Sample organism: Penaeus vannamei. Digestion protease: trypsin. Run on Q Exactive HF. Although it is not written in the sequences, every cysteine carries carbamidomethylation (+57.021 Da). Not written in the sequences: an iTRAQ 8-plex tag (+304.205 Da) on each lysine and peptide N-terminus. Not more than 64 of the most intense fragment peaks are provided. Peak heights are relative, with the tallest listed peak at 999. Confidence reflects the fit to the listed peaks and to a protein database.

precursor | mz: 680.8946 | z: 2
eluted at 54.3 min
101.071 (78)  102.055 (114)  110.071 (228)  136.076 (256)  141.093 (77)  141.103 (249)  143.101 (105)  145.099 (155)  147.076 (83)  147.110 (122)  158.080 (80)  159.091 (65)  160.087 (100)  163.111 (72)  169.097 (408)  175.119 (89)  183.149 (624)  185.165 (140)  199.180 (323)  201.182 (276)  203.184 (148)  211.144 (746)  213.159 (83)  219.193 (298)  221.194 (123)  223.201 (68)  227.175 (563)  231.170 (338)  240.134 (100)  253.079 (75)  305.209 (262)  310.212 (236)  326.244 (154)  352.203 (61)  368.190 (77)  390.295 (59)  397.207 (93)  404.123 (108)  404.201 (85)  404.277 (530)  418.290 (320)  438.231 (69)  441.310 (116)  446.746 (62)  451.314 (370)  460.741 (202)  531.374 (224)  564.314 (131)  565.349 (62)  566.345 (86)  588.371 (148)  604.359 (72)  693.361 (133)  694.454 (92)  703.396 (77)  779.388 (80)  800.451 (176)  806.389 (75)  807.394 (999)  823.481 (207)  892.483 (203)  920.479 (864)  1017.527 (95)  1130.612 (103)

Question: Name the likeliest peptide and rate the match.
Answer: VCENIPIVL [high, 99%]

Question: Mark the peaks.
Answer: 102.055 E immonium, 213.159 y2-H2O+, 231.170 y2+, 305.209 intact tag, 310.212 int. PIV, 326.244 y3-H2O+, 404.123 int. CEN, 404.277 b1+, 441.310 y4+, 564.314 b2+, 693.361 b3+, 807.394 b4+, 892.483 a5+, 920.479 b5+, 1017.527 b6+, 1130.612 b7+

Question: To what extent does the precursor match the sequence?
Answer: The error is +0.6 ppm relative to the theoretical m/z of 680.8942.